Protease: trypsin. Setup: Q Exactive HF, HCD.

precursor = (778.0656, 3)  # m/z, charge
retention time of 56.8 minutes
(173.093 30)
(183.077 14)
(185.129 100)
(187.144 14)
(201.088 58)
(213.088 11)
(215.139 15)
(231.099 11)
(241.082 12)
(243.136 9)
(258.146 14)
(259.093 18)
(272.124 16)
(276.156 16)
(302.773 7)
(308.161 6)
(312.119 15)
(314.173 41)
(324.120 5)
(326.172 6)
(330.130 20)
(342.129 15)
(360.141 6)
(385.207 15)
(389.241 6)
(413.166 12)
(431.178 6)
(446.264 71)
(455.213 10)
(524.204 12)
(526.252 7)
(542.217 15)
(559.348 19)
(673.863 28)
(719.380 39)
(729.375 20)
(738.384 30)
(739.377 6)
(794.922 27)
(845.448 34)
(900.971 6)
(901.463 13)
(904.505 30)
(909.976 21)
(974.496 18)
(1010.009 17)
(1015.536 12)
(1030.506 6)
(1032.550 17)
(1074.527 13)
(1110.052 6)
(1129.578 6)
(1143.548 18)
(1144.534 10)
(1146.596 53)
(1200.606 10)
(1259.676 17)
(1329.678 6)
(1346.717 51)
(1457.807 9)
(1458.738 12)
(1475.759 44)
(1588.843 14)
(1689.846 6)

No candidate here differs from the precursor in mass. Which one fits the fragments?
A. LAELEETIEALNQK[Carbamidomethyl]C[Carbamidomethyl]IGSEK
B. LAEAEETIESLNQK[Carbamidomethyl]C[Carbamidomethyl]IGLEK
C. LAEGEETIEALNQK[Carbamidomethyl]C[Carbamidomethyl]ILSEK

Pick B, LAEAEETIESLNQK[Carbamidomethyl]C[Carbamidomethyl]IGLEK.

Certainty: 90%
Labelled peaks: 173.093 = internal AE-CO; 183.077 = internal AE-H2O; 185.129 = b2; 187.144 = internal TI-CO; 201.088 = internal AE; 213.088 = internal ET-H2O; 215.139 = internal TI; 231.099 = internal ET; 241.082 = internal EE-H2O; 243.136 = internal IE; 258.146 = y2-H2O; 259.093 = internal EE; 272.124 = internal AEA; 276.156 = y2; 312.119 = internal EAE-H2O; 314.173 = b3; 330.130 = internal EAE; 342.129 = internal EET-H2O; 360.141 = internal EET; 385.207 = b4; 389.241 = y3; 431.178 = internal AEET; 446.264 = y4; 559.348 = y5; 673.863 = y11²⁺; 719.380 = y6; 729.375 = y12-H2O²⁺; 738.384 = y12²⁺; 794.922 = y13²⁺; 845.448 = y14²⁺; 900.971 = y15-H2O²⁺; 901.463 = y15-NH3²⁺; 904.505 = y7; 909.976 = y15²⁺; 974.496 = y16²⁺; 1010.009 = y17²⁺; 1015.536 = y8-NH3; 1032.550 = y8; 1074.527 = y18²⁺; 1110.052 = y19²⁺; 1129.578 = y9-NH3; 1146.596 = y9; 1259.676 = y10; 1329.678 = y11-NH3; 1346.717 = y11; 1458.738 = y12-NH3; 1475.759 = y12; 1588.843 = y13